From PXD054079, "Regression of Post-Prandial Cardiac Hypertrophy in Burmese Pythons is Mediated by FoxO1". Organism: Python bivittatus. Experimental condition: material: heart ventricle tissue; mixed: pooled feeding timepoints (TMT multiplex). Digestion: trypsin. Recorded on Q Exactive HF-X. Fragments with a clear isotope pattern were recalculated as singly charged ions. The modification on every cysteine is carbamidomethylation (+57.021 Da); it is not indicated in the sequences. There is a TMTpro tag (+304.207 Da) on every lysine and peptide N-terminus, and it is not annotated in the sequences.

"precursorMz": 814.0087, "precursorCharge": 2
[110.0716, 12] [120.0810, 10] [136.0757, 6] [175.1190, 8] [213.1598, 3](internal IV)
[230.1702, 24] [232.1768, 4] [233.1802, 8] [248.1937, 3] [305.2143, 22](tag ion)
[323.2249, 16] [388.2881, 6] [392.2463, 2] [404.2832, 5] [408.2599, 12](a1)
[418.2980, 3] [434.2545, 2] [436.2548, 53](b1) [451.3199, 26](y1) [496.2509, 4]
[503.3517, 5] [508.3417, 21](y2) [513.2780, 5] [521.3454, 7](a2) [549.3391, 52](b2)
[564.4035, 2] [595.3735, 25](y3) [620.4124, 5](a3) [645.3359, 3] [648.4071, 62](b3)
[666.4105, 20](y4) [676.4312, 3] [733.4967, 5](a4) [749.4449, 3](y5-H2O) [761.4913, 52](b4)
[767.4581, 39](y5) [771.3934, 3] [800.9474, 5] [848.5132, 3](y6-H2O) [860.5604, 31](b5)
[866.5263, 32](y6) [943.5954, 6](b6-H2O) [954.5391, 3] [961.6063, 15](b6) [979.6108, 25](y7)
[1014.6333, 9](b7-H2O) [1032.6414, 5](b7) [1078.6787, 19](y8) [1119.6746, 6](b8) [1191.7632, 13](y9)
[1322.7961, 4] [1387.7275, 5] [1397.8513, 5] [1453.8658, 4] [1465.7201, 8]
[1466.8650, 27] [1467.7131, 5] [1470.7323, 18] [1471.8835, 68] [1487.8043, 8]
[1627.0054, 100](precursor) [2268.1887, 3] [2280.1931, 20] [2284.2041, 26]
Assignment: MIVIVTASGK (prob. 99%)
Modifications: only the fixed ones; Intensity explained: 66%; Bond coverage: 9 of 9; Precursor neutral mass: 1626.003 Da; Order not fixed by the main ion series: none